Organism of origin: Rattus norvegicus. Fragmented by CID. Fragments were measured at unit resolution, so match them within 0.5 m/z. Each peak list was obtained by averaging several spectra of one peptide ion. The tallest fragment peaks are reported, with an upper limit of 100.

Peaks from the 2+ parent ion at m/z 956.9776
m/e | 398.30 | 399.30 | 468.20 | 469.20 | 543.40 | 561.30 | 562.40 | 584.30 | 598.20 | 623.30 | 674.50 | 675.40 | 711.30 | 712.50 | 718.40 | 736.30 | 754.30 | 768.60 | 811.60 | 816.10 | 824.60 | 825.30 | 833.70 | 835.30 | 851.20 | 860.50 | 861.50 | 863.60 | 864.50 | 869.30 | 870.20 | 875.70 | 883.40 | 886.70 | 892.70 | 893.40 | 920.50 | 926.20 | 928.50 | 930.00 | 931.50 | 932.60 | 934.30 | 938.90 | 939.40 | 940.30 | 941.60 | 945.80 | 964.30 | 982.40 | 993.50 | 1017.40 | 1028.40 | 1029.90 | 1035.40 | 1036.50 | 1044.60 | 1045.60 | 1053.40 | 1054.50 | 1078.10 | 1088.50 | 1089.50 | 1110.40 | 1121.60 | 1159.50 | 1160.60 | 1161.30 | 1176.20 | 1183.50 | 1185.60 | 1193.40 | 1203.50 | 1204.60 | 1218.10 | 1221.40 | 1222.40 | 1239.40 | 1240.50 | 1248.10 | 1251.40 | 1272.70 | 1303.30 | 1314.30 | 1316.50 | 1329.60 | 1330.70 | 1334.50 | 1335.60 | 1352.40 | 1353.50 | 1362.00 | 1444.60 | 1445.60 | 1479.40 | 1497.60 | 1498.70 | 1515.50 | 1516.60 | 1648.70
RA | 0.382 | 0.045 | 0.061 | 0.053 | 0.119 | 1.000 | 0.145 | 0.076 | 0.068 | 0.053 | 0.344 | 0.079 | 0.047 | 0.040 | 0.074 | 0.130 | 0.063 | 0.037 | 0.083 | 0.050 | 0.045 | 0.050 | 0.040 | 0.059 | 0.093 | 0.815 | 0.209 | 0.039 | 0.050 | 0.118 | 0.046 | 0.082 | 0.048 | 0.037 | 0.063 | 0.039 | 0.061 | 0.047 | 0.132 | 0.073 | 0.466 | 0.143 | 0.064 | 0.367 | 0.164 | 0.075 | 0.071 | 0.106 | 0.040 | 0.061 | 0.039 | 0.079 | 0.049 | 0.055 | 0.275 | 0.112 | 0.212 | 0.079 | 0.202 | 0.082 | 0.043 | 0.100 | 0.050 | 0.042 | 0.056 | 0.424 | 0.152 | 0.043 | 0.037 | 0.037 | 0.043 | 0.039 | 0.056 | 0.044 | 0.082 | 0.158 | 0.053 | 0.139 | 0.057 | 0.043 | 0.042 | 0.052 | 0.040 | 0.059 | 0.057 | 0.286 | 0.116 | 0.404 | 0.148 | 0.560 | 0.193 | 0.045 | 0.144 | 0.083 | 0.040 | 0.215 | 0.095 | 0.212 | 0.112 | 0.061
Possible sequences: {"TYGFDGLDLAWLYPGPK": "99%"}
PTMs: none | Elemental formula: C93H129N19O25 | Share of listed intensity explained: 72% | Source protein: Chitinase-3-like protein 1 (Chi3l1, Q9WTV1) | Taxon: Rattus norvegicus | Residues whose order the peaks leave open: T1-Y2, G3-F4, P14-K17
Peak identities: {"398.30": "y4", "399.30": "y4 13C", "561.30": "y5", "562.40": "y5 13C", "584.30": "b5", "623.30": "b6-H2O", "674.50": "y6", "675.40": "y6 13C", "736.30": "b7-H2O", "754.30": "b7", "851.20": "b8-H2O", "860.50": "y7", "861.50": "y7 13C", "869.30": "b8", "870.20": "b8 13C", "931.50": "y8", "932.60": "y8 13C", "964.30": "b9-H2O", "982.40": "b9", "1035.40": "b10-H2O", "1036.50": "b10-H2O 13C", "1044.60": "y9", "1045.60": "y9 13C", "1053.40": "b10", "1054.50": "b10 13C", "1159.50": "y10", "1160.60": "y10 13C", "1221.40": "b11-H2O", "1222.40": "b11-H2O 13C", "1239.40": "b11", "1240.50": "b11 13C", "1272.70": "y11", "1329.60": "y12", "1330.70": "y12 13C", "1334.50": "b12-H2O", "1335.60": "b12-H2O 13C", "1352.40": "b12", "1353.50": "b12 13C", "1444.60": "y13", "1445.60": "y13 13C", "1497.60": "b13-H2O", "1498.70": "b13-H2O 13C", "1515.50": "b13", "1516.60": "b13 13C", "1648.70": "y15"}